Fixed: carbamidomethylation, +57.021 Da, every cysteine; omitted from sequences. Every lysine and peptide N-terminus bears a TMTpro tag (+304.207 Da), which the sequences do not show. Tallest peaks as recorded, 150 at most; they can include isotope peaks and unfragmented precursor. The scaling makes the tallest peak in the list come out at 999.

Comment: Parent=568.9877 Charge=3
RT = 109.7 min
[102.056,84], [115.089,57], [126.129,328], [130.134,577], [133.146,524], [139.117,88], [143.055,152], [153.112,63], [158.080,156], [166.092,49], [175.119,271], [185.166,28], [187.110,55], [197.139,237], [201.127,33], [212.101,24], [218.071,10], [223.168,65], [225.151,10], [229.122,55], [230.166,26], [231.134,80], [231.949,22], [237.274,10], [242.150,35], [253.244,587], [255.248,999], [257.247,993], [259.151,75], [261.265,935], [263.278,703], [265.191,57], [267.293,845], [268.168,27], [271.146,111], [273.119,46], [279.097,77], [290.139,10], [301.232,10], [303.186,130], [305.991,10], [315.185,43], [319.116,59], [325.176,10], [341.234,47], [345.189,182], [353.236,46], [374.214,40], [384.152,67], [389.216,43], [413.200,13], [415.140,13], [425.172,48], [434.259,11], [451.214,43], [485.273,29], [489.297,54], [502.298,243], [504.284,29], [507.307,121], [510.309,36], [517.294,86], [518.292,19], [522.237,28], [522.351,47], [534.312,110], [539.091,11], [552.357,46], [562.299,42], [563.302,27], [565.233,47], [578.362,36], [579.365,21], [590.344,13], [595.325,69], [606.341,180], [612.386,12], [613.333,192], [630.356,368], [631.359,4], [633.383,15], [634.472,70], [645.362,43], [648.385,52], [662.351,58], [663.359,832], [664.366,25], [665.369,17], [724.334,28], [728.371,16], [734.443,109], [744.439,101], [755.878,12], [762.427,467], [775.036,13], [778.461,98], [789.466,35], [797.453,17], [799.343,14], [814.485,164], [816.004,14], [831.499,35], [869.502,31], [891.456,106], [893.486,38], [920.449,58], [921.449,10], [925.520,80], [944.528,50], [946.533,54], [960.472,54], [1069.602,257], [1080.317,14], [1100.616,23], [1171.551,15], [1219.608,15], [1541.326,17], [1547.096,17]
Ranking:
  ETAGVEAIQLVDR (confident, 99%)
Mods: only the fixed ones
Elemental formula: C67[13C]7H126N18[15N]2O25
Error: +2.0 ppm
Share of listed intensity explained: 34%
Backbone bonds with an ion: 9 of 12
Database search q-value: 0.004
Precursor neutral mass: 1703.941 Da
Interpreted peaks:
y1	175.119
y3	389.216
y4	502.298
y5	630.356
y7	814.485
b1	434.259
b3	606.341
b4	663.359
b5	762.427
b6	891.456
y2-17	273.119
y4-17	485.273
y5-17	613.333
y7-17	797.453
y8-18	925.520
b2-18	517.294
b4-18	645.362
a2	507.307
E immonium	102.056
reporter ion	126.129
reporter ion	130.134
reporter ion	133.146
y5 13C	631.359
b4 13C	664.366
b4 13C2	665.369

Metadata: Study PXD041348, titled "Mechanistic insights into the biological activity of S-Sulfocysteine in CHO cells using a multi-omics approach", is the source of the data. This one is from Cricetulus griseus. Recorded for this sample: run type: fraction series; strain: CHO-K1 GS; material: cells; extract: tryptic peptides, high pH reversed-phase fraction; fraction: fraction 1. The proteins had been digested by trypsin. The mass spectrometer was timsTOF Pro.